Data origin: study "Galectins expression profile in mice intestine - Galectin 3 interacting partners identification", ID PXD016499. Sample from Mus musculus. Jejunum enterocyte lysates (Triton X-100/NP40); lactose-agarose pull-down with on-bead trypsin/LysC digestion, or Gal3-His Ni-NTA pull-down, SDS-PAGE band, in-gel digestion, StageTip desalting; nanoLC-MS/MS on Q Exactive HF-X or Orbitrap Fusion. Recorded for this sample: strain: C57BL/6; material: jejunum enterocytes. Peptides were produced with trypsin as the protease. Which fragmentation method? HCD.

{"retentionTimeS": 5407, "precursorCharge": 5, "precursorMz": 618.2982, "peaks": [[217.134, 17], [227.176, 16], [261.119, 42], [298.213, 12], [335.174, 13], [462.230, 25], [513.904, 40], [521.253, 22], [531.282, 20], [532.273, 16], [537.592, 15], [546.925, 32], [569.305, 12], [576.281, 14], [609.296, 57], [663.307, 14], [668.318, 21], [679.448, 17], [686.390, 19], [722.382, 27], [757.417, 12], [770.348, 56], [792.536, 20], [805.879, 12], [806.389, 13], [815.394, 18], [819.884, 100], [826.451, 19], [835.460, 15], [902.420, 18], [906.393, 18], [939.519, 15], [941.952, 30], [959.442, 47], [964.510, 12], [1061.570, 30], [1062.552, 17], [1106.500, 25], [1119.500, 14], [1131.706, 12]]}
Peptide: DVRPPHVNADHGDEVPFVFGSFFWGMK, 90%
Theoretical neutral mass: 3086.4497 Da
Intensity explained: 42%
Cleavages seen: 9 of 26
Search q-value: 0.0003
From protein: Carboxylic ester hydrolase (Ces2g, E9PV38)
Location: 448-474
Precursor neutral mass: 3086.455 Da
Stretches of unproven order: D1-E14, P16-F17, V18-F19, G25-K27
Interpreted peaks:
- 335.17: y3
- 513.90: b14^3
- 521.25: y4
- 546.93: b15^3
- 668.32: y5
- 770.35: b14^2
- 815.39: y6
- 819.88: b15^2
- 902.42: y7
- 941.95: b17^2
- 959.44: y8